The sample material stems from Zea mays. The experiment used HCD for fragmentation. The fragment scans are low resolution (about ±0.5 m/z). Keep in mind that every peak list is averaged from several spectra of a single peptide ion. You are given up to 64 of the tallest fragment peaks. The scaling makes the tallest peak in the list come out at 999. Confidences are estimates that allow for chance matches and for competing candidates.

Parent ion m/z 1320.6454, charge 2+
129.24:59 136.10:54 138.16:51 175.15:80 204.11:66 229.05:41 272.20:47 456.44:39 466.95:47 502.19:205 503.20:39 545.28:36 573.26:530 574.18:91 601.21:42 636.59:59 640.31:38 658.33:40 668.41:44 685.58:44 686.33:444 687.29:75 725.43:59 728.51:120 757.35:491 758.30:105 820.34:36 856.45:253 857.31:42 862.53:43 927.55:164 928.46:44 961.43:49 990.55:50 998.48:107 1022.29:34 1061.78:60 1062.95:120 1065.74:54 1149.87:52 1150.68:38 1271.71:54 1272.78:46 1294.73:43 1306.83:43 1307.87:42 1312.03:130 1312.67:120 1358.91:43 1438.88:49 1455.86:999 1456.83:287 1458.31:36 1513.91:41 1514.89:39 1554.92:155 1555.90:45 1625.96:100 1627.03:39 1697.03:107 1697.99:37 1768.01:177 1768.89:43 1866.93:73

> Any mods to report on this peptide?
Yes, it carries carbamidomethylation on C2.

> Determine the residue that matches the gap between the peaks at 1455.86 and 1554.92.
The residue matching the gap of 99.06 is valine (V), residue mass 99.07.

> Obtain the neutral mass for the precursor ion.
2639.276 Da, obtained as 2 × (m/z − 1.00728).

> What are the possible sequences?
QC(cam)DDALAVAAAVPSPLAQHSSYNVR
ID confidence: 99%

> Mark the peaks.
imm(Y) (136.10); y1 (175.15); b2-17 (272.20); b4-17 (502.19); b4-17 isotope (503.20); b5-17 (573.26); b5-17 isotope (574.18); b6-17 (686.33); b6-17 isotope (687.29); y6 (725.43); y13^2 (728.51); b7-17 (757.35); b7-17 isotope (758.30); b8-17 (856.45); b8-17 isotope (857.31); y7 (862.53); b9-17 (927.55); b9-17 isotope (928.46); y8 (990.55); b10-17 (998.48); y11 (1271.71); y11 isotope (1272.78); precursor-18^2 (1312.03); y12 (1358.91); y13 (1455.86); y13 isotope (1456.83); y14 (1554.92); y14 isotope (1555.90); y15 (1625.96); y15 isotope (1627.03); y16 (1697.03); y16 isotope (1697.99); y17 (1768.01); y17 isotope (1768.89)

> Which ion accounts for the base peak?
The signal at m/z 1455.86 is annotated y13: the last 13 residues (PSPLAQHSSYNVR), charge 1+.

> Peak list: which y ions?
y1, y6, y7, y8, y11, y12, y13, y14, y15, y16 and y17.